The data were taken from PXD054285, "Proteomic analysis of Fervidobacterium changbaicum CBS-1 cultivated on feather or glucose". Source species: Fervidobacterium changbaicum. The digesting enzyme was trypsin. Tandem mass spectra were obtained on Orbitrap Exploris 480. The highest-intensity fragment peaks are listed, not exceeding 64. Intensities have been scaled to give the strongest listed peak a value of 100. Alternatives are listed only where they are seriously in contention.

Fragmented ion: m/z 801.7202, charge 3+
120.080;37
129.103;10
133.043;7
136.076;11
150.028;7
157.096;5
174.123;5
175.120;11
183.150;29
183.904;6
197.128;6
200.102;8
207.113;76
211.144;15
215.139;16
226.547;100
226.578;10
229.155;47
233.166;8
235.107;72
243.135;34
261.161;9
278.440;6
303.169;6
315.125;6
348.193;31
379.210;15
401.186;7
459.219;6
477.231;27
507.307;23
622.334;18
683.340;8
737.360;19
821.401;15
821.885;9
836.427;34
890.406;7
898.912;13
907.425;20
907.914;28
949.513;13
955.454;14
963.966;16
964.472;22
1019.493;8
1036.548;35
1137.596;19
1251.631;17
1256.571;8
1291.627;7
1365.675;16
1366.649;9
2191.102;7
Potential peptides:
* SFLEIGDFENNTSIVDDKGFR | high, 99%
Mods: none | Calculated monoisotopic mass: 2402.1390 Da | Precursor error: -0.1 ppm | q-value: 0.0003 | Observed mass: 2402.139 Da | Peptide ends: one end was not made by the enzyme | Order not shown by the fragments: S1-F2, G6-D7, F8-E9, G19-F20
Fragment matches:
* 207.113 = a2
* 235.107 = b2
* 120.080 = imm. F
* 1036.548 = y9
* 836.427 = y7
* 243.135 = internal-LE
* 348.193 = b3
* 477.231 = b4
* 507.307 = y4
* 964.472 = y17²⁺ M+1
* 907.425 = y16²⁺
* 737.360 = y6
* 1137.596 = y10
* 622.334 = y5
* 1251.631 = y11
* 1365.675 = y12
* 215.139 = internal-LE-CO
* 963.966 = y17²⁺
* 379.210 = y3
* 821.401 = y14²⁺
* 955.454 = y17-NH3²⁺
* 898.912 = y16-NH3²⁺
* 949.513 = y8
* 175.120 = y1
* 261.161 = internal-FL
* 233.166 = internal-FL-CO
* 683.340 = y12²⁺
* 1019.493 = y18-H2O²⁺